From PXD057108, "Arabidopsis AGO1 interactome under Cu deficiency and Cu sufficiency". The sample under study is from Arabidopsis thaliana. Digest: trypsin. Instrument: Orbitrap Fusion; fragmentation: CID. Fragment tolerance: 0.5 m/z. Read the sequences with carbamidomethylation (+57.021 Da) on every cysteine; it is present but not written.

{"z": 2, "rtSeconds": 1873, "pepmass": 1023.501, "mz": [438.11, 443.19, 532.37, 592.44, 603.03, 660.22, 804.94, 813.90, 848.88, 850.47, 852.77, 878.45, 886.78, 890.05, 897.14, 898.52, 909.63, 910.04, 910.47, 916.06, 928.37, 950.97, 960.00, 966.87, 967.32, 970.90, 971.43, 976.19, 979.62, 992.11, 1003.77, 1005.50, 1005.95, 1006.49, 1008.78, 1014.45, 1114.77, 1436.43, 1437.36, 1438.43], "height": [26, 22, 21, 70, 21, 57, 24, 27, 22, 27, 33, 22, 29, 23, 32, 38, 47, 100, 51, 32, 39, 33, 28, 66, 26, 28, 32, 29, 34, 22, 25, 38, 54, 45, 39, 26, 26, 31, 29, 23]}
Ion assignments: 660.22: y6, 1436.43: y14, 916.06: y17 2+ +EKH, 897.14: b8, 1014.45: precursor-H2O 2+, 1437.36: y14 isotope
Likeliest peptide: TNEKHSEAAAAYIEAQQGK, about even